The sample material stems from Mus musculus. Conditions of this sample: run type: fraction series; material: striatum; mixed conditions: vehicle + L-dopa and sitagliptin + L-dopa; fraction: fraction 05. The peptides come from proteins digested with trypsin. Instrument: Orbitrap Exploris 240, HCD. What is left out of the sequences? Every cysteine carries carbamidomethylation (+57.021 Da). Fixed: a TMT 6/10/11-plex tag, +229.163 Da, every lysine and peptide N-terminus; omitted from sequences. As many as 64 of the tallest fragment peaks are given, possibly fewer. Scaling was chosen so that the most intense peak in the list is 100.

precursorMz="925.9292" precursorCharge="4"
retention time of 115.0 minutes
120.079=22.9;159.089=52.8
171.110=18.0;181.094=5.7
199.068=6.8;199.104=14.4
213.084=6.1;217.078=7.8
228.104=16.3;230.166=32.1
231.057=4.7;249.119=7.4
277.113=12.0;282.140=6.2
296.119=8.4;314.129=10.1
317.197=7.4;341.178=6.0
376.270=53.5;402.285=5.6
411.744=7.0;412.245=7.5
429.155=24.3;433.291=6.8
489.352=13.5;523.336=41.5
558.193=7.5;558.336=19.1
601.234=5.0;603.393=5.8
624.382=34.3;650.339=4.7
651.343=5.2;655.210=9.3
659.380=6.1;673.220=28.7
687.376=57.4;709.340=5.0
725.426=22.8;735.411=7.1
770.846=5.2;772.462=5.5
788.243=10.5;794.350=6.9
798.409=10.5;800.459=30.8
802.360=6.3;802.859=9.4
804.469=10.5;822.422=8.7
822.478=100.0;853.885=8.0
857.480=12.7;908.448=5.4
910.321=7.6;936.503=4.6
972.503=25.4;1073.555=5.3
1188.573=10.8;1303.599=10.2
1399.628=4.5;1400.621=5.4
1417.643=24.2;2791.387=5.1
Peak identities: 120.079 = imm. F, 159.089 = imm. W, 171.110 = int(IG), 181.094 = int(PT-H2O), 199.068 = int(DT-H2O), 199.104 = int(PT), 213.084 = int(DP), 217.078 = int(DT), 230.166 = tag ion, 231.057 = int(DD), 249.119 = int(TF), 277.113 = int(FE), 296.119 = int(DPT-H2O), 314.129 = int(DPT), 317.197 = b1, 376.270 = y1, 402.285 = a2, 411.744 = y5++, 429.155 = int(DPTD), 523.336 = y2, 558.193 = int(PTDDE), 558.336 = b3, 624.382 = y3, 659.380 = a4, 673.220 = int(PTDDED), 687.376 = b4, 725.426 = y4, 772.462 = a5, 800.459 = b5, 804.469 = y5-H2O, 822.478 = y5, 857.480 = b6, 972.503 = b7, 1073.555 = b8, 1188.573 = b9, 1303.599 = b10, 1399.628 = b11-H2O, 1400.621 = b11-NH3, 1417.643 = b11
Peptide: SLQEIGDTDDNWFEVDPTDDEDLPTTFK
Probability: 99%
Molecular formula: C157[13C]8H244N34[15N]2O60; Mass error: -13.0 ppm; Matched intensity: 80%; Bond coverage: 15 of 27; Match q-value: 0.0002; Species: Mus musculus; Neutral mass: 3699.688 Da